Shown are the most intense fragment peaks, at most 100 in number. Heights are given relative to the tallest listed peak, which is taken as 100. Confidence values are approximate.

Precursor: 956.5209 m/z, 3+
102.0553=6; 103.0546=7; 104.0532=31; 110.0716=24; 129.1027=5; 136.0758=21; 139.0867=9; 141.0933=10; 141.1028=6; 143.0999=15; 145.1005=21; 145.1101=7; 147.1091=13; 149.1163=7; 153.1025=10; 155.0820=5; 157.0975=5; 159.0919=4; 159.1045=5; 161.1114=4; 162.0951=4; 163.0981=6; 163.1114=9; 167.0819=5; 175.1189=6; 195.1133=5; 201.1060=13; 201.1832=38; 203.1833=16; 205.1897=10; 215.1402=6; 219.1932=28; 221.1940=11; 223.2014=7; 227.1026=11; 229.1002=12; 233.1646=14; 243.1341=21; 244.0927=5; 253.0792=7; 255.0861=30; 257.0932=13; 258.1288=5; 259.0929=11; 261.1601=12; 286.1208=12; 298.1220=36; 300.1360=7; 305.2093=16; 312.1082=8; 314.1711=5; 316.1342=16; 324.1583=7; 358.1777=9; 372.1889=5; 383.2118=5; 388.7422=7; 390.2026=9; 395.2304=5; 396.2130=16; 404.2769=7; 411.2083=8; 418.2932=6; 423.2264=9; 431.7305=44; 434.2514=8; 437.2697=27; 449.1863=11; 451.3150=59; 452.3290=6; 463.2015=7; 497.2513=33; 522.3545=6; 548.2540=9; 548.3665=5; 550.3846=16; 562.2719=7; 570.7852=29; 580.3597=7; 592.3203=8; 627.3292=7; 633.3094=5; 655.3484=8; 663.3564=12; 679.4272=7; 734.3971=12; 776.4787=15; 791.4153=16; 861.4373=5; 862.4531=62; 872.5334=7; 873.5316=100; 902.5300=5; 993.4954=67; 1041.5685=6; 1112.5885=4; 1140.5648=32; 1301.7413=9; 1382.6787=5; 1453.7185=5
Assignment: (+304.21)-GTEAAGAMFLEAIPMSIPPEVK(+304.21)
Estimated confidence: very high
Modified residues: an iTRAQ 8-plex tag on the N-terminus and an iTRAQ 8-plex tag on K22
Precursor error: -0.9 ppm
Intensity explained: 39%
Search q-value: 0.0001
Organism: Homo sapiens
Neutral mass: 2866.541 Da
Residues the ladder does not order: G1-E3, L10-E11, P14-I17
Matched peaks: 873.5316 [y5] | 993.4954 [b8] | 862.4531 [b7] | 451.3150 [y1] | 1140.5648 [b9] | 104.0532 [immonium M] | 437.2697 [y5^2+] | 305.2093 [tag ion] | 550.3846 [y2] | 791.4153 [b6] | 776.4787 [y4] | 734.3971 [b5] | 663.3564 [b4] | 1301.7413 [y9] | 390.2026 [internal FLE] | 592.3203 [b3] | 679.4272 [y3] | 388.7422 [y4^2+] | 102.0553 [immonium E] | 314.1711 [internal LEA] | 1382.6787 [b11] | 395.2304 [internal SIPP] | 1453.7185 [b12] | 372.1889 [internal FLE-H2O]

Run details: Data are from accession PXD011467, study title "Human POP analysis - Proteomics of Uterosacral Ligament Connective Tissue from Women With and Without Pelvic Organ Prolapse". The sample comes from Homo sapiens. Experimental condition: material: uterosacral ligament connective tissue. Cleavage enzyme: trypsin. Instrument of acquisition: Q Exactive.